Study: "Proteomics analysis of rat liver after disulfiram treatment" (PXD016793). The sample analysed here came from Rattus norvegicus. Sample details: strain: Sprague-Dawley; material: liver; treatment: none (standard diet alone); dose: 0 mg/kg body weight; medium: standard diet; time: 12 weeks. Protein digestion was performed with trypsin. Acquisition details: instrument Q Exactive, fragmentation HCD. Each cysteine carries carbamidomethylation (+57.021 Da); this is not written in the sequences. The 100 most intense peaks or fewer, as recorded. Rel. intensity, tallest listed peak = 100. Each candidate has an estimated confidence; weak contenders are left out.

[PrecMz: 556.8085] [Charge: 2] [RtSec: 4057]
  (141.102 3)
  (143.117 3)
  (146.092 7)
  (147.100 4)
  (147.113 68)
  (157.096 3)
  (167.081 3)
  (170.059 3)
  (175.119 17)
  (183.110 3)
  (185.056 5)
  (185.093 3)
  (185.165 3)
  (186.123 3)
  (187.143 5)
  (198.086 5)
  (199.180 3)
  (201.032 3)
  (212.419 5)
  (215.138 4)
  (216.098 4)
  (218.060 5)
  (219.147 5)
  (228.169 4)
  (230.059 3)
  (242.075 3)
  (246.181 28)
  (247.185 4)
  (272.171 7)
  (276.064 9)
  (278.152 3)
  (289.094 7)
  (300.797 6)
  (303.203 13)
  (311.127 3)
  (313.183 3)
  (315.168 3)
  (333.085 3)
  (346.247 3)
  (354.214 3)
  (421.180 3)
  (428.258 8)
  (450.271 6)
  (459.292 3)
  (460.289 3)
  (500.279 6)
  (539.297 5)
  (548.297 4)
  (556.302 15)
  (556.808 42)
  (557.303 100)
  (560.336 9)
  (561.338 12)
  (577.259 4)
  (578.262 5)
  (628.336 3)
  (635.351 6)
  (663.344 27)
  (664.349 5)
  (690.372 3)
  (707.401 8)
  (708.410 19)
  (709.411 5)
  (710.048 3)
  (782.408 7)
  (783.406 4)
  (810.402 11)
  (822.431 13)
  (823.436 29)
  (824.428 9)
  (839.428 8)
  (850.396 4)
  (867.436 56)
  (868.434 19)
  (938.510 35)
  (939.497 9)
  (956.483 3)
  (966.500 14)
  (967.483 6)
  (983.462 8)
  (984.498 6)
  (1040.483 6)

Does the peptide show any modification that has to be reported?
None to report.

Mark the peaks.
147.113,y1
867.436,b7
556.808,parent++
938.510,y8-H2O
246.181,y2
663.344,b5
868.434,b7 isotope
966.500,b8
303.203,y3
810.402,b6
939.497,y8-NH3
450.271,y4
500.279,b4
635.351,a5
664.349,b5 isotope
187.143,LT-CO internal
850.396,b7-NH3
215.138,LT internal
247.185,y2 isotope
548.297,parent-NH3++
228.169,y2-H2O
157.096,GV internal

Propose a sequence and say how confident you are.
RELTYFGVK
Reliability: strong

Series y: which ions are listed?
y1, y2, y3 and y4.

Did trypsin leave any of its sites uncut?
Total missed: 1 (after R1).

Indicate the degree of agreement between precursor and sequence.
Theoretical m/z 556.8086; mass error -0.1 ppm.